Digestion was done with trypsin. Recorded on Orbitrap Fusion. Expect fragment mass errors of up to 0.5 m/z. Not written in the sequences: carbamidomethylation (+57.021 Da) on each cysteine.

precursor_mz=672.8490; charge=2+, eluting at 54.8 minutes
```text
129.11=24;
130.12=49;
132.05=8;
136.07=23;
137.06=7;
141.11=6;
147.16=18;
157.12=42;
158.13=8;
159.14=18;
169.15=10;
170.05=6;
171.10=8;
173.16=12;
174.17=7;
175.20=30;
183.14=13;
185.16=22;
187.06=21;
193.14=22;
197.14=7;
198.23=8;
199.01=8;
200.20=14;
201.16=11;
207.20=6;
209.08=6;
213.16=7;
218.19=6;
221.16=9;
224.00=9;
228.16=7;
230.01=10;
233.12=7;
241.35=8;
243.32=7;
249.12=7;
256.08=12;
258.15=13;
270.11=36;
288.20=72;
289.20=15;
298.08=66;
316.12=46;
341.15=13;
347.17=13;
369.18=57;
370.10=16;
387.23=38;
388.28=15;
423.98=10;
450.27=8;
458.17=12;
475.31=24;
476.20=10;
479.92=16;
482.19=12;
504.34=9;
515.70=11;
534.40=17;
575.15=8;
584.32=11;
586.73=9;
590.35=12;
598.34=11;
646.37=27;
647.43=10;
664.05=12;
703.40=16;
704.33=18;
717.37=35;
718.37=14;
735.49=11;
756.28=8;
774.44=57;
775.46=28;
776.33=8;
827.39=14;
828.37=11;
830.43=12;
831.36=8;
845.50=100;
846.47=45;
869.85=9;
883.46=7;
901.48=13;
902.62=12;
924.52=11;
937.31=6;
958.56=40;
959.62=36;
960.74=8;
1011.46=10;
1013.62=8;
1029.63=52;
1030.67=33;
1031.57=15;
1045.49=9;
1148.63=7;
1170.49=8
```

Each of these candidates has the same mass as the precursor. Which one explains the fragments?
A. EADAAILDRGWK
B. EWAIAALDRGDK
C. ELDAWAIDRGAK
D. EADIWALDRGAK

Candidate B, EWAIAALDRGDK.

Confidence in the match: 99%
Annotation: 845.50 -> y8, 288.20 -> a2, 298.08 -> b2-H2O, 369.18 -> b3-H2O, 774.44 -> y7, 1029.63 -> y10, 130.12 -> y1-NH3, 316.12 -> b2, 846.47 -> y8 iso1, 958.56 -> y9, 387.23 -> b3, 1030.67 -> y10 iso1, 775.46 -> y7 iso1, 475.31 -> y4, 129.11 -> y1-H2O, 147.16 -> y1, 159.14 -> imm W, 479.92 -> y9 2+, 370.10 -> b3-H2O iso1, 703.40 -> y6, 664.05 -> prec-H2O 2+, 590.35 -> y5, 482.19 -> b4-H2O, 476.20 -> y4 iso1